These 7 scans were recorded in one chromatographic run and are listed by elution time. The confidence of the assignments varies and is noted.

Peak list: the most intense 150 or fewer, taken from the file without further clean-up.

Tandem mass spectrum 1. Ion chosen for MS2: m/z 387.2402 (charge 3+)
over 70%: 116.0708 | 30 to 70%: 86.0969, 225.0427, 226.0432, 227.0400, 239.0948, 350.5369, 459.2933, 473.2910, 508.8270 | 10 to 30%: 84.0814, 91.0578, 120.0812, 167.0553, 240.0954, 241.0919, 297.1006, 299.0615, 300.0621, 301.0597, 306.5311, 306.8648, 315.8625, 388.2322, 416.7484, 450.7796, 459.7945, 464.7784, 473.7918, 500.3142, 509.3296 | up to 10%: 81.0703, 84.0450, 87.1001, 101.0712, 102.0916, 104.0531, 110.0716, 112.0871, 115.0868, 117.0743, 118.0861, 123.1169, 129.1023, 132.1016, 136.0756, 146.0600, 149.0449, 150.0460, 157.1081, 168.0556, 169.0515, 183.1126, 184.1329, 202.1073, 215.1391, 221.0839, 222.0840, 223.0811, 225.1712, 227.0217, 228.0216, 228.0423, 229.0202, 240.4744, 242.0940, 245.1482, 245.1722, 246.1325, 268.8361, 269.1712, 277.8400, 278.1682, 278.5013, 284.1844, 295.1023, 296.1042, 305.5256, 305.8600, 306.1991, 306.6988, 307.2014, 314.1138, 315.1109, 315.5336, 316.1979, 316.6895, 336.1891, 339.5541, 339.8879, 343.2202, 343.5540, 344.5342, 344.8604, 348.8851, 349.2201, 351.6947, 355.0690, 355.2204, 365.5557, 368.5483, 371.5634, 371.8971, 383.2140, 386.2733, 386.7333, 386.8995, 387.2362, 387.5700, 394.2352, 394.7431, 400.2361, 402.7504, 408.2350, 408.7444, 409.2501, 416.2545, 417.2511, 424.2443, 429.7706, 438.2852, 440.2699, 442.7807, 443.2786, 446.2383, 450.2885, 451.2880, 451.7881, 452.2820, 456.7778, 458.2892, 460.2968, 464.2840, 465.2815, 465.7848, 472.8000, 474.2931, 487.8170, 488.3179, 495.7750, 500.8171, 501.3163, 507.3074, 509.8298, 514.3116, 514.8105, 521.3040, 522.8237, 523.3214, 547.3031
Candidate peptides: {"RRYRSLLVP": "95%"}
Share of listed intensity explained: 23%; From protein: Cell cycle and apoptosis regulator protein 2 (CCAR2, Q8N163); Residues: 245-253; Protein's organism: Homo sapiens; Precursor neutral mass: 1158.699 Da
Marked peaks:
116.0708 y1 +P
215.1391 y2 +V
157.1081 b2++ +RR
316.6895 b4++ +YR
416.7484 b6++ +SL
473.2910 b7++ +L
522.8237 b8++ +V
351.6947 b5-NH3++
408.2350 b6-NH3++
464.2840 b7-H2O++
464.7784 b7-NH3++
514.3116 b8-NH3++
86.0969 immonium L/I
112.0871 immonium R-NH3
136.0756 immonium Y
87.1001 immonium L/I iso1
117.0743 y1 iso1
417.2511 b6++ iso1
465.2815 b7-NH3++ iso1
465.7848 b7-NH3++ iso2
473.7918 b7++ iso1
474.2931 b7++ iso2
514.8105 b8-NH3++ iso1
523.3214 b8++ iso1

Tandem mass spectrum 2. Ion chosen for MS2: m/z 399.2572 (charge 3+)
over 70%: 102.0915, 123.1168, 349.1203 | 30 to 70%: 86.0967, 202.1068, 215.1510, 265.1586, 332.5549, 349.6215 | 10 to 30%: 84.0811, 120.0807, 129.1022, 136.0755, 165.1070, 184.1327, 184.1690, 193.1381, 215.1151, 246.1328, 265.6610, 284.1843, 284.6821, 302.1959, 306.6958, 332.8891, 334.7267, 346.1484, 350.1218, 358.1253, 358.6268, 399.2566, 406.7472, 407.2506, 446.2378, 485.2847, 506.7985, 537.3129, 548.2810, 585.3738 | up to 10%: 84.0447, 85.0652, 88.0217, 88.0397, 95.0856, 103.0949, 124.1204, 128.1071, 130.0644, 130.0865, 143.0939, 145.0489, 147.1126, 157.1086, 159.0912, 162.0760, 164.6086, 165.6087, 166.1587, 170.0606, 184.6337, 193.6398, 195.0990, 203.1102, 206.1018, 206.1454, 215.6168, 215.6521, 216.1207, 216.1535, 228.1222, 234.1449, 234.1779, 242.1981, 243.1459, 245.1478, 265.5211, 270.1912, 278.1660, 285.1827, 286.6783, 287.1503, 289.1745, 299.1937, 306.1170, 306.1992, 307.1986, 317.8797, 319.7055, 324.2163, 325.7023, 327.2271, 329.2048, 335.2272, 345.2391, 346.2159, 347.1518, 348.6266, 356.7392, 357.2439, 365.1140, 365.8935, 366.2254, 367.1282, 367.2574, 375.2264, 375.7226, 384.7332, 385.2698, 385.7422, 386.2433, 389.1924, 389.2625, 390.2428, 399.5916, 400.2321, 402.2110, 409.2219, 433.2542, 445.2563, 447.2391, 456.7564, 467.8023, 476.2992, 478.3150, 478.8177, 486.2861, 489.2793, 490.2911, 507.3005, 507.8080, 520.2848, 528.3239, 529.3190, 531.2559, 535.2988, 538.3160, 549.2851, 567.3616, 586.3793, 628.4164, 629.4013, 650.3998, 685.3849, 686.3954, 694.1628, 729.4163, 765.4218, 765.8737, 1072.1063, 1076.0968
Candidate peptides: unidentified
Precursor neutral mass: 1194.750 Da

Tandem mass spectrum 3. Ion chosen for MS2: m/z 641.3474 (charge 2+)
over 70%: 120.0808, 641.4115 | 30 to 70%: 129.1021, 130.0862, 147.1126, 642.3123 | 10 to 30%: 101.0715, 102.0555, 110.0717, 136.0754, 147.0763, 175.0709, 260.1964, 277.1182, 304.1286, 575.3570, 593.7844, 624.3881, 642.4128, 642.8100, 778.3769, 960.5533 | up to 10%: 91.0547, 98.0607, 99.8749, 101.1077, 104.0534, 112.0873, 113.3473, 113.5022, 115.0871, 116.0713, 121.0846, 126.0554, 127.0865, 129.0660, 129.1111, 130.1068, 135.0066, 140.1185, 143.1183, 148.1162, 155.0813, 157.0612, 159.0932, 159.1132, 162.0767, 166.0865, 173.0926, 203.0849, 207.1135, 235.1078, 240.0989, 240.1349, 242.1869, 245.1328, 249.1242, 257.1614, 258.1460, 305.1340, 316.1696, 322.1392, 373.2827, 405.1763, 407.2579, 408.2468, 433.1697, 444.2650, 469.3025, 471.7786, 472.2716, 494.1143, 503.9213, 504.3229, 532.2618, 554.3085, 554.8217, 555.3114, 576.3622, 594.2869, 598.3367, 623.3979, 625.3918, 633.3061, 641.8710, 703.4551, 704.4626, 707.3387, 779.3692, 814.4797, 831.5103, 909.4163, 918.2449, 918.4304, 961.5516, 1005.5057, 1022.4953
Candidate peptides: {"SSFEQKAMLLK": "99%"}
Share of listed intensity explained: 55%; From protein: Protein DOP1B (DOP1B, Q9Y3R5); Residues: 2021-2031; Protein's organism: Homo sapiens; Precursor neutral mass: 1280.680 Da
Marked peaks:
147.1126 y1 +K
260.1964 y2 +L
373.2827 y3 +L
504.3229 y4 +M
575.3570 y5 +A
703.4551 y6 +K
831.5103 y7 +Q
960.5533 y8 +E
554.3085 y9++ +F
175.0709 b2 +SS
322.1392 b3 +F
707.3387 b6 +EQK
778.3769 b7 +A
909.4163 b8 +M
1022.4953 b9 +L
129.1021 y1-H2O
130.0862 y1-NH3
242.1869 y2-H2O
814.4797 y7-NH3
471.7786 y8-H2O++
472.2716 y8-NH3++
157.0612 b2-H2O
304.1286 b3-H2O
433.1697 b4-H2O
147.0763 a2
203.0849 internal AM
207.1135 internal SF-CO
235.1078 internal SF
245.1328 internal ML
249.1242 internal FE-CO
257.1614 internal QK
277.1182 internal FE
316.1696 internal AML
405.1763 internal FEQ
444.2650 internal KAML
101.0715 immonium Q
101.1077 immonium K
102.0555 immonium E
104.0534 immonium M
120.0808 immonium F
121.0846 immonium F iso1
130.1068 y1-H2O iso1
148.1162 y1 iso1
305.1340 b3-H2O iso1
576.3622 y5 iso1
704.4626 y6 iso1
961.5516 y8 iso1

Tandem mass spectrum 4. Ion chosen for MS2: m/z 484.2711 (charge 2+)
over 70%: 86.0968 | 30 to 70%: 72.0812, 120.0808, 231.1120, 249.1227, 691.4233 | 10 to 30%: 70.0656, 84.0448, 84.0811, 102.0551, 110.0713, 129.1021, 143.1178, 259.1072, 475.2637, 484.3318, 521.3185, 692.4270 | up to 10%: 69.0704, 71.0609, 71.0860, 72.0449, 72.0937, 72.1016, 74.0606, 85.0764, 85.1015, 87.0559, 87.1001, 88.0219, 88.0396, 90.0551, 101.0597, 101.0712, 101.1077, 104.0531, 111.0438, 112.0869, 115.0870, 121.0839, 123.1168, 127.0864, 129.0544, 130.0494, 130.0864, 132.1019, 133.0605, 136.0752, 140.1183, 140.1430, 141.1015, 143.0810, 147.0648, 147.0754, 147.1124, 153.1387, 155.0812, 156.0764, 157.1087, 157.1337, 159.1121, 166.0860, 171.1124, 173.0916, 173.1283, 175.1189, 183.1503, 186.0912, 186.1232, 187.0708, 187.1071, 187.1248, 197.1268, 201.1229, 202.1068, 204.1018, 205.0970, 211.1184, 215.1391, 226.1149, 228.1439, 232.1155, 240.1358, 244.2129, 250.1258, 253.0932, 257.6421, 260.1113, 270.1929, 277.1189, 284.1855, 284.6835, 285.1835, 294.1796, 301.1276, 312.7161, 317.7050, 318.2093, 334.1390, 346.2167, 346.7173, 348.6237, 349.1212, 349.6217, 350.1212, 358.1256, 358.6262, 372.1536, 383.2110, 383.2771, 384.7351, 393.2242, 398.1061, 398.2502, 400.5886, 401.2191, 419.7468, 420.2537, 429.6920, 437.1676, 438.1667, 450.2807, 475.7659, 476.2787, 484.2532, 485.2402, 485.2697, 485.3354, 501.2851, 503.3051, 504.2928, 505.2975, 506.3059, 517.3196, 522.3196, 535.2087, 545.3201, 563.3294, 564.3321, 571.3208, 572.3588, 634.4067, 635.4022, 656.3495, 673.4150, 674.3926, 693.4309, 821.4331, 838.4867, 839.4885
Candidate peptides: {"EFGLARFK": "99%"}
Share of listed intensity explained: 55%; From protein: PRELI domain-containing protein 1, mitochondrial (PRELID1, Q9Y255); Residues: 145-152; Protein's organism: Homo sapiens; Precursor neutral mass: 966.528 Da
Marked peaks:
147.1124 y1 +K
294.1796 y2 +F
450.2807 y3 +R
521.3185 y4 +A
634.4067 y5 +L
317.7050 y5++
691.4233 y6 +G
346.2167 y6++
838.4867 y7 +F
419.7468 y7++
277.1189 b2 +EF
334.1390 b3 +G
821.4331 b7
129.1021 y1-H2O
130.0864 y1-NH3
503.3051 y4-H2O
504.2928 y4-NH3
674.3926 y6-NH3
259.1072 b2-H2O
656.3495 b6-H2O
102.0551 a1
249.1227 a2
475.2637 prec-H2O++
143.1178 internal GL-CO
171.1124 internal GL
205.0970 internal FG
228.1439 internal AR
398.2502 internal GLAR
84.0448 immonium E-H2O
84.0811 immonium K-NH3
86.0968 immonium L/I
101.1077 immonium K
112.0869 immonium R-NH3
120.0808 immonium F
87.1001 immonium L/I iso1
121.0839 immonium F iso1
250.1258 a2 iso1
260.1113 b2-H2O iso1
318.2093 y5++ iso1
346.7173 y6++ iso1
475.7659 prec-H2O++ iso1
505.2975 y4-NH3 iso1
522.3196 y4 iso1
692.4270 y6 iso1
693.4309 y6 iso2
839.4885 y7 iso1

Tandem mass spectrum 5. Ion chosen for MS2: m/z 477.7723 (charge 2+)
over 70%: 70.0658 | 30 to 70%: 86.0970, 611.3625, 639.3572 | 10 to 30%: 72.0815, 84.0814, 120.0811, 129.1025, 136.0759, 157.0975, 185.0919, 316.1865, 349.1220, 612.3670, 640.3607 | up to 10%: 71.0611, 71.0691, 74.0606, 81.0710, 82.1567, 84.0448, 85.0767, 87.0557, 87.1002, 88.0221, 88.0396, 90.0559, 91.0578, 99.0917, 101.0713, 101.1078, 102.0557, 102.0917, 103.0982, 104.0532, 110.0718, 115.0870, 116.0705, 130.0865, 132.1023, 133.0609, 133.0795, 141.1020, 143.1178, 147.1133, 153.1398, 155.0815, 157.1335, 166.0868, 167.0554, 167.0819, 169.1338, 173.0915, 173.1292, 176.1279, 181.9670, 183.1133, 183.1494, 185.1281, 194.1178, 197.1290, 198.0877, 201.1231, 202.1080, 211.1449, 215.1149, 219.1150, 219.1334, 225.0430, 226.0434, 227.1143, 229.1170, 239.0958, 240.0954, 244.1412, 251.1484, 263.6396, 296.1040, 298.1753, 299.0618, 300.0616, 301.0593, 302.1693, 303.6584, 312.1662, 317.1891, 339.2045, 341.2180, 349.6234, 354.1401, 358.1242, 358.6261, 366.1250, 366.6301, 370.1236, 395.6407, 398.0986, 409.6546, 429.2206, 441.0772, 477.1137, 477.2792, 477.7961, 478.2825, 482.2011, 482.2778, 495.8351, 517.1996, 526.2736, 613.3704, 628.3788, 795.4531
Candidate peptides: {"SRNAPLPSL": "99%"}
Share of listed intensity explained: 47%; From protein: Myocardin-related transcription factor B (MRTFB, Q9ULH7); Residues: 827-835; Protein's organism: Homo sapiens; Precursor neutral mass: 953.530 Da
Marked peaks:
132.1023 y1 +L
219.1334 y2 +S
316.1865 y3 +P
244.1412 b2 +SR
429.2206 b4 +NA
215.1149 b4++
526.2736 b5 +P
263.6396 b5++
639.3572 b6 +L
201.1231 y2-H2O
298.1753 y3-H2O
227.1143 b2-NH3
611.3625 a6
70.0658 immonium P
86.0970 immonium L/I
87.0557 immonium N
71.0691 immonium P iso1
87.1002 immonium L/I iso1
317.1891 y3 iso1
612.3670 a6 iso1
613.3704 a6 iso2
640.3607 b6 iso1

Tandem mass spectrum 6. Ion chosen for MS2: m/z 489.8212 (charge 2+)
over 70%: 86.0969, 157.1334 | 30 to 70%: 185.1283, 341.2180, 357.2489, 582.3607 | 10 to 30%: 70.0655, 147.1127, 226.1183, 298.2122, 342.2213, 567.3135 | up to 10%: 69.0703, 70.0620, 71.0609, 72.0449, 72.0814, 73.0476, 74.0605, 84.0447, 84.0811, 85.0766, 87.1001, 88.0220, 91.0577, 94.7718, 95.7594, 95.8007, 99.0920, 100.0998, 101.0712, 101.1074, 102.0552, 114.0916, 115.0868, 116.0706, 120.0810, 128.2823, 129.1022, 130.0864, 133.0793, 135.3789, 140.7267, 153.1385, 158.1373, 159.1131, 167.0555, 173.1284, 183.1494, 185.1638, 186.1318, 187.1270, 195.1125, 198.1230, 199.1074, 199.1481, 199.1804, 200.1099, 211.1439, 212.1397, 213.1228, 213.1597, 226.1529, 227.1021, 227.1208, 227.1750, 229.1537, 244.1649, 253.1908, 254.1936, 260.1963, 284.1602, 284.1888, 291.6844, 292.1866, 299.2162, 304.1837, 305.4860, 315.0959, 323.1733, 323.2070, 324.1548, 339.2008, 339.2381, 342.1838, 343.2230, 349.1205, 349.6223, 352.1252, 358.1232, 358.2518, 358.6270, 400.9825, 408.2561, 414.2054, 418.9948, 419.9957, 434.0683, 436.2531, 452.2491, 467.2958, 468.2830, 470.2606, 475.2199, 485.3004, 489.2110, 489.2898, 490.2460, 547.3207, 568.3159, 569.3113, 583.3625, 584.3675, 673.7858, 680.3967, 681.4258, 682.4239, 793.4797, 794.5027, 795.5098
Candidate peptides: {"ALINIIKPP": "65%"}
Precursor neutral mass: 977.628 Da
Marked peaks:
116.0706 y1 +P
213.1228 y2 +P
341.2180 y3 +K
681.4258 y6 +NII
185.1283 b2 +AL
298.2122 b3 +I
195.1125 y2-H2O
323.2070 y3-H2O
157.1334 a2
199.1804 internal LI-CO
226.1529 internal KP
227.1750 internal LI
339.2381 internal IKP
70.0655 immonium P
84.0811 immonium K-NH3
86.0969 immonium L/I
101.1074 immonium K
87.1001 immonium L/I iso1
158.1373 a2 iso1
186.1318 b2 iso1
299.2162 b3 iso1
342.2213 y3 iso1
343.2230 y3 iso2
682.4239 y6 iso1

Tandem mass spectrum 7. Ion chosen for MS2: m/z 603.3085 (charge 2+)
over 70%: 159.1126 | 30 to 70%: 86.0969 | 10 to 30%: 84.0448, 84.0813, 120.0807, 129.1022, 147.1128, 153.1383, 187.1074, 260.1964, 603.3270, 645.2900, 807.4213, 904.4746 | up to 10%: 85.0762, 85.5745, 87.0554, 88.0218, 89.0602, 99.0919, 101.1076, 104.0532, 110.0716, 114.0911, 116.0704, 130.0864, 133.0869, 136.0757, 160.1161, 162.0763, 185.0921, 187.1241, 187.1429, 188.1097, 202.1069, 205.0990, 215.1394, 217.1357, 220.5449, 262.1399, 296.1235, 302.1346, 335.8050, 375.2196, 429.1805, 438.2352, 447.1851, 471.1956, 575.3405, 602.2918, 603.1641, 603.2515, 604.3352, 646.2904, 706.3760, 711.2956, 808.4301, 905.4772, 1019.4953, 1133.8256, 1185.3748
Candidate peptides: {"SVDPTMSIDLK": "99%"}
Share of listed intensity explained: 61%; From protein: MAX gene-associated protein (MGA, Q8IWI9); Residues: 736-746; Protein's organism: Homo sapiens; Precursor neutral mass: 1204.602 Da
Marked peaks:
147.1128 y1 +K
260.1964 y2 +L
375.2196 y3 +D
575.3405 y5 +SI
706.3760 y6 +M
807.4213 y7 +T
904.4746 y8 +P
1019.4953 y9 +D
187.1074 b2 +SV
302.1346 b3 +D
129.1022 y1-H2O
130.0864 y1-NH3
159.1126 a2
645.2900 internal PTMSID
84.0813 immonium K-NH3
86.0969 immonium L/I
101.1076 immonium K
104.0532 immonium M
160.1161 a2 iso1
188.1097 b2 iso1
646.2904 internal PTMSID iso1
808.4301 y7 iso1
905.4772 y8 iso1

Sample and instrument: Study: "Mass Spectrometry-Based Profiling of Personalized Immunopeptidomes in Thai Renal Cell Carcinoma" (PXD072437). The biological source of the sample is Homo sapiens. Tissue pulverised and lysed; HLA class I complexes immunopurified with W6/32 antibody on Protein G; peptides eluted in 10% acetic acid; offline RP-HPLC into 11 pooled fractions; nano LC-MS/MS on Q Exactive, label-free. No enzymatic digestion preceded the measurement of these peptides. Source instrument: Q Exactive HF.